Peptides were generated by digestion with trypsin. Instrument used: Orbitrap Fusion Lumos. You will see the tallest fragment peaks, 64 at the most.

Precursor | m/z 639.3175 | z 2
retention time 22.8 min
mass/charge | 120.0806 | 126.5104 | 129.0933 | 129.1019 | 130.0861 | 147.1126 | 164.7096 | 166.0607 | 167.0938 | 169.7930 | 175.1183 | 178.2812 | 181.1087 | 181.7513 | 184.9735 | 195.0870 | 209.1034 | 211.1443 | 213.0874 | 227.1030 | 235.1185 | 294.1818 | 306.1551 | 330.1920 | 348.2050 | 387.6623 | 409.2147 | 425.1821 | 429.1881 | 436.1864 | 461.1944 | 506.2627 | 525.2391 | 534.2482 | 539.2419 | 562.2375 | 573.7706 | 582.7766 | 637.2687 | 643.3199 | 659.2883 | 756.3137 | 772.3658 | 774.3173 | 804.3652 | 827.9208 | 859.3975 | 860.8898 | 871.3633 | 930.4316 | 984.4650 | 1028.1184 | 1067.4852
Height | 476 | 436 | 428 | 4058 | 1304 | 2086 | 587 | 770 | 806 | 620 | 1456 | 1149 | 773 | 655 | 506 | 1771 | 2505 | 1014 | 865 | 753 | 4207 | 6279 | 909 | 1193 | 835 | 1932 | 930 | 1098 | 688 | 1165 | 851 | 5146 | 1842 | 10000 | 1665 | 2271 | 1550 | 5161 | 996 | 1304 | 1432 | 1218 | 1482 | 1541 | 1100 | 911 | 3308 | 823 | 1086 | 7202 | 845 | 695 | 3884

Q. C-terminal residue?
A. Lysine, i.e. K.

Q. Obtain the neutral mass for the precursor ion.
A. 1276.620 Da, found by subtracting 1.00728 from the m/z and multiplying the difference by 2.

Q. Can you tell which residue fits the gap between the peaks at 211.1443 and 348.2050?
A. Between the peaks lies a gap of 137.0607, matching histidine (H), for which the residue mass is 137.0589.

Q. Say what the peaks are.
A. 120.0806 is imm(F), 129.1019 is y(1)-H2O+, 130.0861 is y(1)-NH3+, 147.1126 is y(1)+, 181.1087 is int(HA-CO), 209.1034 is int(HA), 211.1443 is b(2)+, 213.0874 is int(PD), 235.1185 is int(PH), 294.1818 is y(2)+, 306.1551 is int(PHA), 330.1920 is b(3)-H2O+, 348.2050 is b(3)+, 409.2147 is y(3)+, 525.2391 is y(9)-H2O++, 534.2482 is y(9)++, 573.7706 is y(10)-H2O++, 582.7766 is y(10)++, 643.3199 is y(5)+, 659.2883 is int(PHASEH), 772.3658 is b(7)+, 859.3975 is y(7)+, 930.4316 is y(8)+, 984.4650 is b(9)+, 1067.4852 is y(9)+

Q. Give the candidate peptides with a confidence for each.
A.
  IPHASEHPDFK | 0.99

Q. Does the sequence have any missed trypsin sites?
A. The peptide contains none.